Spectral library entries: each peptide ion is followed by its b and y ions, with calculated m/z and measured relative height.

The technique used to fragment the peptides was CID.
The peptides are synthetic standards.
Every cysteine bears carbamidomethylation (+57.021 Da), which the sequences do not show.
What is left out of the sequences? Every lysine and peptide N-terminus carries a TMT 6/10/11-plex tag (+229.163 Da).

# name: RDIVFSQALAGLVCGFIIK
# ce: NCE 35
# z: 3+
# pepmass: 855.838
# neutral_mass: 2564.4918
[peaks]
966.564, 100 y6;
800.475, 94 b13++;
1039.077, 94 b17++;
750.940, 88 b12++;
806.534, 88 y5;
982.535, 75 b16++;
489.360, 69 y2;
1095.619, 69 b18++;
376.276, 62 y1;
694.398, 62 b11++;
602.444, 56 y3;
665.888, 50 b10++;
1065.633, 50 y7;
630.369, 38 b9++;
880.490, 38 b14++;
909.001, 38 b15++;
573.827, 31 b8++;
1235.738, 31 y9;
749.512, 25 y4;
713.451, 19 b4;
501.298, 12 b2;
538.309, 12 b7++;
745.952, 12 y12++;
809.981, 12 y13++;
1306.775, 12 y10;
1330.768, 12 b10;
1500.874, 12 b12;
614.382, 6 b3;
618.373, 6 y9++;
653.891, 6 y10++;
710.433, 6 y11++;
947.551, 6 b6;
1075.610, 6 b7;
1146.647, 6 b8;
1178.717, 6 y8;
1259.731, 6 b9

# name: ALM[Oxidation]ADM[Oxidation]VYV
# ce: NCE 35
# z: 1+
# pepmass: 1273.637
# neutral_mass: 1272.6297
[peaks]
1156.558, 100 b8;
993.495, 98 b7;
747.391, 81 b5;
894.426, 31 b6;
561.327, 9 b3;
414.291, 8 b2;
632.364, 8 b4;
973.437, 3 y8;
860.353, 2 y7

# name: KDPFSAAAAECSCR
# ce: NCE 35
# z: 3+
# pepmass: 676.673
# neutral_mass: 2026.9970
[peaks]
351.731, 100 b2++;
1326.557, 44 y12;
588.345, 15 b7++;
623.863, 14 b8++;
659.382, 11 b9++;
473.792, 10 b4++;
723.903, 10 b10++;
552.826, 9 b6++;
782.292, 8 y6;
853.329, 8 y7;
582.212, 7 y4;
711.255, 7 y5;
924.366, 6 y8;
517.308, 5 b5++;
702.455, 5 b2;
847.435, 5 b12++;
927.450, 5 b13++;
995.403, 5 y9;
498.205, 3 y9++;
587.428, 3 b1;
1082.435, 3 y10;
294.218, 2 b1++;
400.258, 2 b3++;
462.687, 2 y8++;
721.295, 2 y13++;
799.508, 2 b3;
803.919, 2 b11++;
427.168, 1 y7++

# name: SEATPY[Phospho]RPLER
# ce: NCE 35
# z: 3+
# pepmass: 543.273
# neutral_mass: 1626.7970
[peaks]
727.350, 100 b10++;
517.282, 99 b3;
662.829, 57 b9++;
514.298, 33 y4;
505.745, 32 y7++;
446.245, 27 b2;
618.330, 27 b4;
304.162, 23 y2;
591.787, 20 y9++;
557.760, 18 b7++;
175.119, 16 y1;
556.268, 6 y8++;
457.218, 4 y6++;
1010.482, 4 y7;
317.202, 3 b1;
335.703, 3 y5++;
656.308, 3 y10++;
257.653, 2 y4++;
417.246, 2 y3;
606.287, 2 b8++;
913.429, 2 y6;
958.412, 2 b6;
670.399, 1 y5

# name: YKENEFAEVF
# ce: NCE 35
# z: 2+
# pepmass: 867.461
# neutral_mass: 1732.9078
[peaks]
735.387, 100 b8++;
784.922, 64 b9++;
393.234, 22 b1;
670.866, 16 b7++;
635.348, 10 b6++;
561.813, 8 b5++;
1122.620, 1 b5;
1340.725, 1 b7;
1341.689, 1 y9;
1469.768, 1 b8

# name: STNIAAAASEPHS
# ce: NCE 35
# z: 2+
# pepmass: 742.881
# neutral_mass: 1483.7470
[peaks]
1145.600, 100 b10;
690.359, 49 b12++;
340.162, 40 y3;
627.273, 36 y6;
698.310, 28 y7;
929.525, 23 b8;
1016.557, 18 b9;
716.414, 13 b5;
787.451, 13 b6;
858.488, 11 b7;
645.377, 10 b4;
556.236, 6 y5;
243.109, 3 y2;
317.202, 3 b1;
584.783, 3 y12++;
769.348, 3 y8;
840.385, 3 y9;
469.204, 2 y4;
418.250, 1 b2;
477.238, 1 y10++

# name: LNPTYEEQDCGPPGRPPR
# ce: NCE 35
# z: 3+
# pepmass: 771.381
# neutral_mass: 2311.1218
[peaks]
497.256, 100 y9++;
1319.632, 43 b9;
972.460, 36 b15++;
985.445, 21 y17++;
928.423, 20 y16++;
947.504, 15 b6;
683.320, 14 y12++;
369.224, 13 y3;
457.297, 11 b2;
618.799, 11 y11++;
1076.546, 11 b7;
818.461, 8 b5;
655.398, 7 b4;
993.505, 6 y9;
1069.512, 6 b17++;
388.730, 5 y7++;
1536.684, 5 b11;
554.769, 4 y10++;
1204.605, 4 b8;
343.254, 3 b1;
829.373, 3 y14++;
340.204, 2 y6++;
417.241, 2 y8++;
833.474, 2 y8;
1020.986, 2 b16++;
1479.662, 2 b10;
554.350, 1 b3;
679.400, 1 y6;
747.841, 1 y13++

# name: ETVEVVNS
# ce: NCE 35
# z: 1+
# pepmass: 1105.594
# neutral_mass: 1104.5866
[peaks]
886.508, 100 b6;
787.440, 93 b5;
688.371, 70 b4;
1000.551, 54 b7;
559.329, 19 b3;
460.260, 7 b2;
359.213, 5 b1